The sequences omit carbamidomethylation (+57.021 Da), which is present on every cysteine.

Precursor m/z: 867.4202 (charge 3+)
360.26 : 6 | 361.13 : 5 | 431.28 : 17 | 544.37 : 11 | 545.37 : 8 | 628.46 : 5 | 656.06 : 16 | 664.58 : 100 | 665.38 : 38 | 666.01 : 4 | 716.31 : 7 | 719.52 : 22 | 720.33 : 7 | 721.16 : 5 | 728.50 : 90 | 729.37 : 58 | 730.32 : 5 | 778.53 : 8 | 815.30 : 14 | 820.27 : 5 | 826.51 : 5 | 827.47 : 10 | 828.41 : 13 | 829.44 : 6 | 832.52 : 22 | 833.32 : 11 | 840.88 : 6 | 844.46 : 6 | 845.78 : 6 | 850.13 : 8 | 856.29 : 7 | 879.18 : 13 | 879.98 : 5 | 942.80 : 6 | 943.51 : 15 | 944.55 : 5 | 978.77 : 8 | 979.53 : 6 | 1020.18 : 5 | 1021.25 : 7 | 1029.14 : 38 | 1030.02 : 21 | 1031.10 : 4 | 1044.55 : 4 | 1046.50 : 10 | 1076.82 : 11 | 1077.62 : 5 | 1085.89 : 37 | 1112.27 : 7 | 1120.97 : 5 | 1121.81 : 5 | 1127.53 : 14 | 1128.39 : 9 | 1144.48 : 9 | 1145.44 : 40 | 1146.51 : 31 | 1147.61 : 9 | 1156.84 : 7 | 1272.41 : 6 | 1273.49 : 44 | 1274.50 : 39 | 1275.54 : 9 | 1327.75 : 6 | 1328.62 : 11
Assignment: EGN[+0.9840]EITAQTTVQPGETDGNLIAANR (85%)
Mods: deamidation on N3
Formula: C106H174N32O44
Precursor mass error: +1.0 ppm
Bond coverage: 10 of 24
Neutral mass: 2599.239 Da
Order taken from the database: E1-T6, P13-E15, D17-L20, I21-A22, A23-R25
Assigned peaks: 360.26 is y(3); 431.28 is y(4) or b(4); 544.37 is y(5); 664.58 is y(13)²⁺; 716.31 is b(7); 719.52 is y(14)-H2O²⁺; 728.50 is y(14)²⁺; 826.51 is b(8)-H2O; 827.47 is b(8)-NH3; 828.41 is y(8) or y(16)²⁺; 844.46 is b(8); 879.18 is y(17)²⁺; 943.51 is y(9); 944.55 is y(9)+i; 978.77 is y(19)²⁺; 1029.14 is y(20)²⁺ or b(20)²⁺; 1044.55 is y(10); 1046.50 is b(10); 1076.82 is b(21)-H2O²⁺ or y(21)-H2O²⁺; 1085.89 is y(21)²⁺ or b(21)²⁺; 1120.97 is b(22)²⁺; 1127.53 is b(11)-H2O; 1128.39 is b(11)-H2O+i; 1145.44 is b(11); 1146.51 is b(11)+i; 1273.49 is b(12); 1274.50 is b(12)+i; 1327.75 is y(13)

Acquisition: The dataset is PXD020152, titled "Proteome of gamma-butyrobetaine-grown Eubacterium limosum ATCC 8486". The sample is from Eubacterium limosum. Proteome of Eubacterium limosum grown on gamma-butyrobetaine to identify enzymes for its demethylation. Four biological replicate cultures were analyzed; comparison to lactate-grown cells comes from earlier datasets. Sample conditions: strain: ATCC 8486; genome: CP019962.1; material: cells; treatment: gamma-butyrobetaine as growth substrate; dose: 50 mM; medium: defined anaerobic low salt medium. The protein sample was treated with trypsin for digestion. The instrument was Orbitrap Fusion. The fragment scans are low resolution (about ±0.5 m/z).